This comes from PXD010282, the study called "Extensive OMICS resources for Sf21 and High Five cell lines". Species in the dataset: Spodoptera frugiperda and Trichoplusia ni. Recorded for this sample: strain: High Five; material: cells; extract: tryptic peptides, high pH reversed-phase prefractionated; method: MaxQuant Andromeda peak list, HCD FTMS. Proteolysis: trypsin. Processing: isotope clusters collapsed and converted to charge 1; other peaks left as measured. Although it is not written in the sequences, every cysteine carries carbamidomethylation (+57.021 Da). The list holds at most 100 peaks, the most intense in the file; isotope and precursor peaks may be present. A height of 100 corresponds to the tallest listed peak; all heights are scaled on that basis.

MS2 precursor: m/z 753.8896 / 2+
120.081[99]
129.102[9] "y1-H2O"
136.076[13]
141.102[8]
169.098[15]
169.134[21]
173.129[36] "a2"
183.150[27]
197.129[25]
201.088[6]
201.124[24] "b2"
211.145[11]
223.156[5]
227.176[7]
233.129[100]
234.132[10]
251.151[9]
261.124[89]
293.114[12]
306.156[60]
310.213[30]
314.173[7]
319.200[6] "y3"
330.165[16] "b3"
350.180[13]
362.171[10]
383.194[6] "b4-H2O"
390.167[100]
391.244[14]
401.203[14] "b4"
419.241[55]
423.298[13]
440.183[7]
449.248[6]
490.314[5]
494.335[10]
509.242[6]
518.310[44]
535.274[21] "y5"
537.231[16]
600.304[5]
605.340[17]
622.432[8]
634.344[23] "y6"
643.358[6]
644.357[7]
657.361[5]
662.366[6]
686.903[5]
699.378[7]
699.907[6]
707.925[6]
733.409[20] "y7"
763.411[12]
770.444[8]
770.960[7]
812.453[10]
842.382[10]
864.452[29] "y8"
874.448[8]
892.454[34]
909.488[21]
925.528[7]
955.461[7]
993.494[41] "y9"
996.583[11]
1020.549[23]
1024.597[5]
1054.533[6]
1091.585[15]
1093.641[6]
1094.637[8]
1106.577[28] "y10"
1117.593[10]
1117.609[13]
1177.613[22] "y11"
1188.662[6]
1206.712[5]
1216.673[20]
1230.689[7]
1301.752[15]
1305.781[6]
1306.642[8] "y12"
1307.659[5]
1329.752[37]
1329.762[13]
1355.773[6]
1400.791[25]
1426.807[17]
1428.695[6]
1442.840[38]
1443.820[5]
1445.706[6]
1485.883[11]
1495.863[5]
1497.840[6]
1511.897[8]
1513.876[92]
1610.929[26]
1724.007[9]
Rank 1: SLEALEMVVSEATK
Confidence: 99%
Alternative assignments: nothing close
Calculated monoisotopic mass: 1505.7647 Da; Intensity explained: 17%; Cleavages seen: 9 of 13; Protein: phenylalanine--tRNA ligase (LOC113496381, A0A7E5VSX5); Organism: Trichoplusia ni; Precursor neutral mass: 1505.765 Da